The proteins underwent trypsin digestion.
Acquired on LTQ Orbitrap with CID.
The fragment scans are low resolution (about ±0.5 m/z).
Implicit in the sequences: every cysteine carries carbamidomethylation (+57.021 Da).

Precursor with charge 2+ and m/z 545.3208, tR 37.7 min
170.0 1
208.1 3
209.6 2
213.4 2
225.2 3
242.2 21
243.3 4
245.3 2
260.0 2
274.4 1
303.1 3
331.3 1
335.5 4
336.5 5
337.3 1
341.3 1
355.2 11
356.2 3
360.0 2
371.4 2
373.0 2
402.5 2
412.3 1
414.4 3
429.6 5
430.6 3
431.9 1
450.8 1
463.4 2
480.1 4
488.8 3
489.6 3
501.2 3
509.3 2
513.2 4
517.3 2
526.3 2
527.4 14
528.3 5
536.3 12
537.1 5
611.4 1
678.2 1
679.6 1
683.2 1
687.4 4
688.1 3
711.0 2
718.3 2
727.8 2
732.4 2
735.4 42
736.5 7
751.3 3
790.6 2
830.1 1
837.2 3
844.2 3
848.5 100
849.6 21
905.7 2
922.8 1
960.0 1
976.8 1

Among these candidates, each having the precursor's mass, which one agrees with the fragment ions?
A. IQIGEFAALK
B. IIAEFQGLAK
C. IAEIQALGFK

Choice A, IQIGEFAALK.

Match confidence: confident
Peak labels:
* 735.4 = y7
* 848.5 = y8
* 488.8 = y9^2
* 242.2 = b2
* 355.2 = b3
* 718.3 = y7-NH3
* 225.2 = b2-NH3
* 536.3 = precursor-H2O^2
* 356.2 = b3 iso1
* 736.5 = y7 iso1
* 849.6 = y8 iso1